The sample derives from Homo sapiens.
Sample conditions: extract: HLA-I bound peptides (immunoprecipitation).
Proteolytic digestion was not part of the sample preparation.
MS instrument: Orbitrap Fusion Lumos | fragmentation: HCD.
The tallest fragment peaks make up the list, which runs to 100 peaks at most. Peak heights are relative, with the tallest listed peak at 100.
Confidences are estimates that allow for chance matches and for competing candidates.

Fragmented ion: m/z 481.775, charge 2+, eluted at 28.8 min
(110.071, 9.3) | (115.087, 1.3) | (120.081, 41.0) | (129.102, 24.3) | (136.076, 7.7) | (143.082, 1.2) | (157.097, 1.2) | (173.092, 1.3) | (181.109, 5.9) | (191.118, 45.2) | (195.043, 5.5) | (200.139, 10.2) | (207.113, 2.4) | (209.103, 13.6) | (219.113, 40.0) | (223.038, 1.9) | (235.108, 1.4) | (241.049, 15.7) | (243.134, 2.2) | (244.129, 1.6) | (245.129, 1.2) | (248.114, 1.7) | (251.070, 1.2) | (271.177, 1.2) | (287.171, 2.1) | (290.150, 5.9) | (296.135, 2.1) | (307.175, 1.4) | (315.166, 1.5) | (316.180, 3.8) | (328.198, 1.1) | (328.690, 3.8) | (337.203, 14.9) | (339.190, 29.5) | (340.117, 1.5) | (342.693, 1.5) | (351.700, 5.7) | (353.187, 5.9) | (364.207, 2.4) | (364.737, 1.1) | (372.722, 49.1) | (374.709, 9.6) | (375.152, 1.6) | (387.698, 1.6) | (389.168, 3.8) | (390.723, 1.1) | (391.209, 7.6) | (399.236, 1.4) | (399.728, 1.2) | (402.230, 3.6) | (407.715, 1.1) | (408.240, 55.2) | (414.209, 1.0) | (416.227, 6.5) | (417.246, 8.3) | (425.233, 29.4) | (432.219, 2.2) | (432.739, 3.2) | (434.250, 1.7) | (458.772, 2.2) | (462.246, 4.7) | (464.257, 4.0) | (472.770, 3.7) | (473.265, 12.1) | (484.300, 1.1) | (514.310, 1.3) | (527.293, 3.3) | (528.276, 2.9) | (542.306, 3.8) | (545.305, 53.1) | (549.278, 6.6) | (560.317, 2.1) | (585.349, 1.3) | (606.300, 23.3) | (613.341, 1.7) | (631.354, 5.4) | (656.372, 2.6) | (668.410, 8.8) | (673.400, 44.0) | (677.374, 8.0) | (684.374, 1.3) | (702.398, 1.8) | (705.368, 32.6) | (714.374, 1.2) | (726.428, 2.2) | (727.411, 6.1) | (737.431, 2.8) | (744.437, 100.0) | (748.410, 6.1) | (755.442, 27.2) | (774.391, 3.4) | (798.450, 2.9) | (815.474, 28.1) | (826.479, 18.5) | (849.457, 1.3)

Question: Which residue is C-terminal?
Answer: L/I, that is, leucine or isoleucine.

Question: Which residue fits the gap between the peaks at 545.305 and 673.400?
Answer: The peaks are 128.095 apart, matching lysine (K) with residue mass 128.095.

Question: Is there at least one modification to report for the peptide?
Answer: Negative.

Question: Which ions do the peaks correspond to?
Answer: internal AA-CO (115.087) | imm. F (120.081) | internal AA (143.082) | a2 (191.118) | internal AK (200.139) | b2 (219.113) | y2-H2O (243.134) | internal AAK (271.177) | b3 (290.150) | y5-H2O(2+) (328.198) | y5-NH3(2+) (328.690) | y5(2+) (337.203) | y6-NH3(2+) (364.207) | y6(2+) (372.722) | y3-H2O (399.236) | y7-NH3(2+) (399.728) | b7-NH3(2+) (407.715) | y7(2+) (408.240) | internal QRE (414.209) | b7(2+) (416.227) | y3 (417.246) | prec-H2O(2+) (472.770) | prec-NH3(2+) (473.265) | internal AKQR (484.300) | y4-H2O (527.293) | y4-NH3 (528.276) | internal KQRE (542.306) | y4 (545.305) | y5-NH3 (656.372) | y5 (673.400) | b6 (702.398) | y6-H2O (726.428) | y6-NH3 (727.411) | y6 (744.437) | y7-NH3 (798.450) | y7 (815.474)

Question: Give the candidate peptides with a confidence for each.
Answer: FAAKQREL
Confidence in the match: firm, 99%

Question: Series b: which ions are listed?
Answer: b2, b3, b6 and b7.